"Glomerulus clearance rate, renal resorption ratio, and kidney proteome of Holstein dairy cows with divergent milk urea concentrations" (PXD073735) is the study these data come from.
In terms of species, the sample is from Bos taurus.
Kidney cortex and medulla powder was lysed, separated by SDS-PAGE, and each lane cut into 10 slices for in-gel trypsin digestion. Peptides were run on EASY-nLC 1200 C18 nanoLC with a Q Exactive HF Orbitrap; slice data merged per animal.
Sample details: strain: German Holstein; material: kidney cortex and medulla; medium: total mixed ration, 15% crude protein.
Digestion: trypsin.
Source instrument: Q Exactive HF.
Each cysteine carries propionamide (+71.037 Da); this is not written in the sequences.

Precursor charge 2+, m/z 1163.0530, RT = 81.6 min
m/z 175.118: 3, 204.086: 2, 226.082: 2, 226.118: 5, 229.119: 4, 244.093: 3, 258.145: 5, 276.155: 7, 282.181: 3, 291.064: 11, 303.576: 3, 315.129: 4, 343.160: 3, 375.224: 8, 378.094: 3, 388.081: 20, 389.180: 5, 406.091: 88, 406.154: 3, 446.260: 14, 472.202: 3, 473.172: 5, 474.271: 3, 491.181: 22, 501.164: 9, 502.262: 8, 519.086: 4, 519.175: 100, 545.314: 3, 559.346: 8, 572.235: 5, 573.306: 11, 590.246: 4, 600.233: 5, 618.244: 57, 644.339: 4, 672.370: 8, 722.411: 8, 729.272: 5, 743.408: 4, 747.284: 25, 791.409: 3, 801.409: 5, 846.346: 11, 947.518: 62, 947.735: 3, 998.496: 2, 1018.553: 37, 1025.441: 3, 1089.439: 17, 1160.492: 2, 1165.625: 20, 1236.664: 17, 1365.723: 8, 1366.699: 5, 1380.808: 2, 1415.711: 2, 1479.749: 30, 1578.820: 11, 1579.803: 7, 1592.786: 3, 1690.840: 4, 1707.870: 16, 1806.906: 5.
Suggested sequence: [+27.9949]-DM[+15.9949]DLVEVNEAFAPQYLAVEK 85%
Formula: C103H157N23O36S
Calculated mass: 2324.0882 Da
Explained intensity: 88%
From protein: 3-ketoacyl-CoA thiolase, mitochondrial (ACAA2, Q3T0R7)
Taxon: Bos taurus
Order not shown by the fragments: D1-M2, N8-E9, P13-Q14, E19-K20
Matched peaks: y2+ = 276.155, y3+ = 375.224, y4+ = 446.260, y5+ = 559.346, y6+ = 722.411, y8+ = 947.518, y9+ = 1018.553, y10+ = 1165.625, y11+ = 1236.664, y13+ = 1479.749, y14+ = 1578.820, y15+ = 1707.870, b2+ = 291.064, b3+ = 406.091, b4+ = 519.175, b5+ = 618.244, b6+ = 747.284, b7+ = 846.346, b9+ = 1089.439, y2-H2O+ = 258.145, y15-NH3+ = 1690.840, b3-H2O+ = 388.081, b4-H2O+ = 501.164, b5-H2O+ = 600.233, b6-H2O+ = 729.272, b9-CH4SO+ = 1025.441, a3+ = 378.094, a4+ = 491.181, a5+ = 590.246, internal-NE-H2O = 226.082, internal-PQ = 226.118, internal-DL = 229.119, internal-NE = 244.093, internal-NEA = 315.129, internal-EVN = 343.160, internal-PQY = 389.180, internal-EVNE = 472.202, internal-PQYLA = 573.306, internal-PQYLAV = 672.370